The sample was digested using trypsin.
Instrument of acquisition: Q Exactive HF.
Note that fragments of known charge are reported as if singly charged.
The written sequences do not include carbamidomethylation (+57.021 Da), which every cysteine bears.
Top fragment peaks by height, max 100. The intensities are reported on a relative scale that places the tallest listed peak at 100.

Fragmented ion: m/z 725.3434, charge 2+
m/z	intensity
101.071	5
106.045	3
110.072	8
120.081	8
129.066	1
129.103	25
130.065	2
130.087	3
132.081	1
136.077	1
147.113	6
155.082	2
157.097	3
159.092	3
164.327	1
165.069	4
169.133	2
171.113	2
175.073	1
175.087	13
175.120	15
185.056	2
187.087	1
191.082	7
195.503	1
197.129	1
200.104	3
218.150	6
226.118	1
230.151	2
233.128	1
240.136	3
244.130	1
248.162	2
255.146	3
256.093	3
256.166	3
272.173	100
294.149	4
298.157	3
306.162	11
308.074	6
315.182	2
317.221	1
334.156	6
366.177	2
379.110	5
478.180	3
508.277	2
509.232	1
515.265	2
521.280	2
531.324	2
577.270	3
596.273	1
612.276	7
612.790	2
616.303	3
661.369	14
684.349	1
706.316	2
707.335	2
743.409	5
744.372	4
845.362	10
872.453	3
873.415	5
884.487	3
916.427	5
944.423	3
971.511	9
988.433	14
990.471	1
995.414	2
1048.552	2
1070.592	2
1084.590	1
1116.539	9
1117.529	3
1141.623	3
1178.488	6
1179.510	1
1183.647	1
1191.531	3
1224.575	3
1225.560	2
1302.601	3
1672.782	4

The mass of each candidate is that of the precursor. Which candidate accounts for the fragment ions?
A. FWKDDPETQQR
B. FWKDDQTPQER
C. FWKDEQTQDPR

FWKDEQTQDPR, labeled C. b and y ions matched in the spectrum: 7 for A, 7 for B and 13 for C.

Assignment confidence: confident
Annotation: 272.173 is y2, 175.120 is y1, 988.433 is y8, 306.162 is a2, 1116.539 is y9, 120.081 is F immonium, 1178.488 is b9, 334.156 is b2, 101.071 is Q immonium, 873.415 is y7, 744.372 is y6, 616.303 is y5, 159.092 is W immonium, 1302.601 is y10, 255.146 is y2-17, 577.270 is b4, 315.182 is int WK, 706.316 is b5, 515.265 is y4, 244.130 is int KD